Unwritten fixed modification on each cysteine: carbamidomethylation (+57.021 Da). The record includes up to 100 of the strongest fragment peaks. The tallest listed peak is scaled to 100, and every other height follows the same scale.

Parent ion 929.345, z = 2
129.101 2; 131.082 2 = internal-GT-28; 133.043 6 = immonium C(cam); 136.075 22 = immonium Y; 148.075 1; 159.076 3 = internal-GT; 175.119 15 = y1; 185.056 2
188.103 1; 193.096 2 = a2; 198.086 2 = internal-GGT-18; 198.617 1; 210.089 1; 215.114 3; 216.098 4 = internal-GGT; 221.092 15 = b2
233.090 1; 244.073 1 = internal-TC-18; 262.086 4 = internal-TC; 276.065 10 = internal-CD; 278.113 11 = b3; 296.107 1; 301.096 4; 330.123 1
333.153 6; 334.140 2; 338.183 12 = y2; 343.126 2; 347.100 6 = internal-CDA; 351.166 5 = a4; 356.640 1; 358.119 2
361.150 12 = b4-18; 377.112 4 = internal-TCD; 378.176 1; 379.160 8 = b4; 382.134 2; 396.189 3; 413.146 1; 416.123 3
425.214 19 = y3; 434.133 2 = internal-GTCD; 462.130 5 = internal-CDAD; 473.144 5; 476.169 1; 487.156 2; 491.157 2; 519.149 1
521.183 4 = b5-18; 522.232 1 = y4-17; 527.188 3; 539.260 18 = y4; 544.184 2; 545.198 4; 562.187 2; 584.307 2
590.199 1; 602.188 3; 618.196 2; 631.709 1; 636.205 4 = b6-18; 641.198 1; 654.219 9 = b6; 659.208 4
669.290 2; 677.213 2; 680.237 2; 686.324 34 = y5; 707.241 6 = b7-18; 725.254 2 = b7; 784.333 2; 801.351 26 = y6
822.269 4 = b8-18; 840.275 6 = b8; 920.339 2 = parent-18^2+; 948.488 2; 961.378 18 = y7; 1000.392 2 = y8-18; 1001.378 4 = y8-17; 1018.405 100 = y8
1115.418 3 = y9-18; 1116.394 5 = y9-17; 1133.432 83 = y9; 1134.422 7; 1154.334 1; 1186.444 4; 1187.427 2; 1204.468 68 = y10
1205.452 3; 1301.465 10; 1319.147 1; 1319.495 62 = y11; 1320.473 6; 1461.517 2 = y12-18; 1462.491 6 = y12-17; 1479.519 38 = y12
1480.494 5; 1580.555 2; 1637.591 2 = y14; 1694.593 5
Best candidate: YGGTCDADGCDFNSYR
Confidence: 0.99
Calculated mass: 1856.6730 Da
Intensity explained: 84%
Cleavages seen: 14 of 15
From protein: Glucanase (SMACR_03724, A0A8S8ZGG9)
Organism: Sordaria macrospora
Measured neutral mass: 1856.675 Da
Stretches of unproven order: Y1-G2

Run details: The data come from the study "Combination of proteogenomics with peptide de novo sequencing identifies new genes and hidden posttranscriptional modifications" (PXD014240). The sample was obtained from Sordaria macrospora. Sample conditions: strain: R19027 (wild type); genotype: wild type; genome: PRJNA391581; material: mycelium; time: 7 days; medium: BMM liquid medium; method: trypsin digestion, pH 8. Digestion was done with trypsin.